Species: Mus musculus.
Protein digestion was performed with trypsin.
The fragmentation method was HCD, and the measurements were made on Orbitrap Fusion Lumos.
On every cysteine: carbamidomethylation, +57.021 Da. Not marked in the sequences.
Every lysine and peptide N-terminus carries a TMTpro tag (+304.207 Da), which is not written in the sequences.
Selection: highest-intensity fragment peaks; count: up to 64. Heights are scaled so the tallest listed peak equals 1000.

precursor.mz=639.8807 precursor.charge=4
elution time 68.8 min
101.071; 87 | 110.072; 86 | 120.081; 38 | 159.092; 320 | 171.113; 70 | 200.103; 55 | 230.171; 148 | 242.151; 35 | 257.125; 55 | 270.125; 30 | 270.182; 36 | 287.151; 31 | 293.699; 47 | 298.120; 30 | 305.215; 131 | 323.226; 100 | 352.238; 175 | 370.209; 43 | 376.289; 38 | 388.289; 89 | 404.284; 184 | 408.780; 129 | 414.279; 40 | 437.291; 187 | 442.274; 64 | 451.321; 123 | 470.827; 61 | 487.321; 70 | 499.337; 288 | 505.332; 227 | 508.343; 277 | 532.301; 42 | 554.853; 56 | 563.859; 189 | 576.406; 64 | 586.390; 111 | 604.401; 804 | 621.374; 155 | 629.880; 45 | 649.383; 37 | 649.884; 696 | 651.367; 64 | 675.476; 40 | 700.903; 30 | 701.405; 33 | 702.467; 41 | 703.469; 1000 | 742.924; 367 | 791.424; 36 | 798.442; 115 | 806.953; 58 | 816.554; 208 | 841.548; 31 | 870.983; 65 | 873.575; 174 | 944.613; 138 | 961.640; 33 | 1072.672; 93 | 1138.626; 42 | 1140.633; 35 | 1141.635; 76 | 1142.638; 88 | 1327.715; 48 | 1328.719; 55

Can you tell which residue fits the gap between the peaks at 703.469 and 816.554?
Between the peaks lies a gap of 113.085, matching leucine or isoleucine (L/I), for which the residue mass is 113.084.

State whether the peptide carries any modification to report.
No reportable modification.

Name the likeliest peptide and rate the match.
* VTVVLGAQWGDEGKGK	very strong

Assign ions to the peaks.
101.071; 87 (imm(Q)) | 110.072; 86 (?) | 120.081; 38 (?) | 159.092; 320 (imm(W)) | 171.113; 70 (int. LG) | 200.103; 55 (int. AQ) | 230.171; 148 (?) | 242.151; 35 (int. LGA) | 257.125; 55 (int. GAQ) | 270.125; 30 (?) | 270.182; 36 (int. VLG) | 287.151; 31 (?) | 293.699; 47 (?) | 298.120; 30 (?) | 305.215; 131 (tag ion) | 323.226; 100 (?) | 352.238; 175 (?) | 370.209; 43 (int. LGAQ) | 376.289; 38 (a1) | 388.289; 89 (?) | 404.284; 184 (b1) | 408.780; 129 (?) | 414.279; 40 (?) | 437.291; 187 (?) | 442.274; 64 (?) | 451.321; 123 (y1) | 470.827; 61 (y3++) | 487.321; 70 (b2-H2O) | 499.337; 288 (y4++) | 505.332; 227 (b2) | 508.343; 277 (y2) | 532.301; 42 (?) | 554.853; 56 (y5-H2O++) | 563.859; 189 (y5++) | 576.406; 64 (a3) | 586.390; 111 (b3-H2O) | 604.401; 804 (b3) | 621.374; 155 (y6++) | 629.880; 45 (?) | 649.383; 37 (?) | 649.884; 696 (y7++) | 651.367; 64 (?) | 675.476; 40 (a4) | 700.903; 30 (?) | 701.405; 33 (?) | 702.467; 41 (?) | 703.469; 1000 (b4) | 742.924; 367 (y8++) | 791.424; 36 (?) | 798.442; 115 (y9-NH3++) | 806.953; 58 (y9++) | 816.554; 208 (b5) | 841.548; 31 (?) | 870.983; 65 (y11++) | 873.575; 174 (b6) | 944.613; 138 (b7) | 961.640; 33 (?) | 1072.672; 93 (b8) | 1138.626; 42 (?) | 1140.633; 35 (?) | 1141.635; 76 (?) | 1142.638; 88 (?) | 1327.715; 48 (?) | 1328.719; 55 (?)

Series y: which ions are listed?
y1, y2, y3, y4, y5, y6, y7, y8, y9 and y11.

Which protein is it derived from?
Adenylosuccinate synthetase isozyme 2 (Adss2, P46664), residues 30 to 45; number of other genes with the same peptide: 1.

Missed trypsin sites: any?
1 missed, following K14.

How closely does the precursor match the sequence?
That is an error of +1.7 ppm, since the calculated m/z is 639.8796.